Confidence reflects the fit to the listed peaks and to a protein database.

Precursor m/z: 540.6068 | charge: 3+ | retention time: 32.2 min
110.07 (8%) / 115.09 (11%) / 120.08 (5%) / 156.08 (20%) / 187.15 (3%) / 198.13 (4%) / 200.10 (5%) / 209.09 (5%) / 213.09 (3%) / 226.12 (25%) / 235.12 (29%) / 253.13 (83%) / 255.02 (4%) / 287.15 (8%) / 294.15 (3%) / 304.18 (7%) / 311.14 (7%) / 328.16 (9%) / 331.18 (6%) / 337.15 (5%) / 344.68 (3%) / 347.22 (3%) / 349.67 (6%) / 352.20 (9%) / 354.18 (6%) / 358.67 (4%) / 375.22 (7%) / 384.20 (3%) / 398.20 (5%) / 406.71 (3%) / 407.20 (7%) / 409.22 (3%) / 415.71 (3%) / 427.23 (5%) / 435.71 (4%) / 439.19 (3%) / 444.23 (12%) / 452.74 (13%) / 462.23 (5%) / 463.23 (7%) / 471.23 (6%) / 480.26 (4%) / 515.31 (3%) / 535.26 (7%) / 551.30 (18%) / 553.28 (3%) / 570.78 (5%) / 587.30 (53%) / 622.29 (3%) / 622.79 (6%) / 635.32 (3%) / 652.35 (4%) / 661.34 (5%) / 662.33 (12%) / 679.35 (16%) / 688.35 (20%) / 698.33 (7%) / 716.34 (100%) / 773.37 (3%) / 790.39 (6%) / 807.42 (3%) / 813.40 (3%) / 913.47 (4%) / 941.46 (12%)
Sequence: FRAPDEPQQAQVPH
Confidence in the match: 0.99
Other contenders: none
Formula: C71H106N22O22 | Monoisotopic mass: 1618.7852 Da | Mass error: +8.2 ppm | Explained intensity: 86% | Bonds covered: 11 of 13 | Protein: Mitotic interactor and substrate of PLK1 (MISP, Q8IVT2) | Taxon: Homo sapiens | Order not fixed by the main ion series: F1-R2, P4-D5
Peak annotations:
m/z 110.07: H immonium
m/z 120.08: F immonium
m/z 156.08: y1
m/z 198.13: internal PQ-CO
m/z 200.10: internal QA
m/z 213.09: internal PD
m/z 226.12: internal PQ
m/z 235.12: y2-H2O
m/z 253.13: y2
m/z 287.15: b2-NH3
m/z 294.15: b5(2+)
m/z 304.18: b2
m/z 328.16: internal QQA
m/z 347.22: a3
m/z 349.67: b6-H2O(2+)
m/z 352.20: y3
m/z 354.18: internal PQQ
m/z 358.67: b6(2+)
m/z 375.22: b3
m/z 398.20: b7-H2O(2+)
m/z 407.20: b7(2+)
m/z 427.23: internal QAQV
m/z 444.23: y8-NH3(2+)
m/z 452.74: y8(2+)
m/z 462.23: b8-H2O(2+)
m/z 463.23: y4-NH3
m/z 471.23: b8(2+)
m/z 480.26: y4
m/z 535.26: b9(2+)
m/z 551.30: y5
m/z 553.28: internal PQQAQ
m/z 570.78: b10(2+)
m/z 587.30: b5
m/z 652.35: internal PQQAQV
m/z 662.33: y6-NH3
m/z 679.35: y6
m/z 688.35: a6
m/z 698.33: b6-H2O
m/z 716.34: b6
m/z 790.39: y7-NH3
m/z 807.42: y7
m/z 813.40: b7
m/z 941.46: b8

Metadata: The sample comes from Homo sapiens. Fragmentation | HCD.